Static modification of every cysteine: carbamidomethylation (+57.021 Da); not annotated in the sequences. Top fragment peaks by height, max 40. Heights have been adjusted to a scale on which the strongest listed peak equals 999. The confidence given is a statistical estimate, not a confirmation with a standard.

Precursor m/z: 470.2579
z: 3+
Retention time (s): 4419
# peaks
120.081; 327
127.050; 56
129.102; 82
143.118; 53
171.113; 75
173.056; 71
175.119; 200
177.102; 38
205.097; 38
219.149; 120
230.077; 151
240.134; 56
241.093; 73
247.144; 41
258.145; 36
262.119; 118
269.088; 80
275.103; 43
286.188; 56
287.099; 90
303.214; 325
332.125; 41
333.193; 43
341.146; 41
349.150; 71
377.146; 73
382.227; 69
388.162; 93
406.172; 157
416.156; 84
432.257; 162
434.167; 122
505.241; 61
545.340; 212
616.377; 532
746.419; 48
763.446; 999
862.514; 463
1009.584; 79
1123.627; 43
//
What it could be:
1. IGDGGFVFALEKR (almost certain)
Share of listed intensity explained: 80%
Taxon: Homo sapiens
Order not fixed by the main ion series: I1-G2
Matched peaks: y1 = 175.119; y2 = 303.214; y3 = 432.257; y4 = 545.340; y5 = 616.377; y6 = 763.446; y6 2+ = 382.227; y7 = 862.514; y8 = 1009.584; y10 = 1123.627; b2 = 171.113; y2-NH3 = 286.188; y6-NH3 = 746.419; a2 = 143.118; a3 = 258.145; int GD = 173.056; int GF-CO = 177.102; int GF = 205.097; int FV-CO = 219.149; int GDG = 230.077; int FV = 247.144; int GGF = 262.119; int GDGG = 287.099; int DGGF = 377.146; F immonium = 120.081

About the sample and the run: Species of origin: Homo sapiens. Sample details: clinical group: histologically normal; time: fetal; material: liver; extract: basic reversed-phase peptide fractionation; method: basic reversed-phase fractionation, LTQ Orbitrap Elite; fraction: 14. Frag. method: HCD.